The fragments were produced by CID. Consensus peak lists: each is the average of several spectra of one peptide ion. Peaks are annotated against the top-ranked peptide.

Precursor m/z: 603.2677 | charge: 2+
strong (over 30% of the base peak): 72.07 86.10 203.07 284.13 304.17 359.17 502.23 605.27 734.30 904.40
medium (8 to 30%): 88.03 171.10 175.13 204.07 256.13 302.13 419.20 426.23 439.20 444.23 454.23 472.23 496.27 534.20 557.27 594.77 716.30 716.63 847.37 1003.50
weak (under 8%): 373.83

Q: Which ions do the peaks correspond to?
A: 304.17 = y2 +ER, 419.20 = y3 +D, 534.20 = y4 +D, 605.27 = y5 +A, 734.30 = y6 +E, 847.37 = y7 +I, 904.40 = y8 +G, 1003.50 = y9 +V, 502.23 = y9^2+, 203.07 = b2 +DS, 302.13 = b3 +V, 359.17 = b4 +G, 472.23 = b5 +I, 716.30 = y6-H2O, 284.13 = b3-H2O, 454.23 = b5-H2O, 594.77 = precursor-NH3^2+, 204.07 = b2 isotope

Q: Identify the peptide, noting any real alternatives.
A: DSVGIEADDER, 99%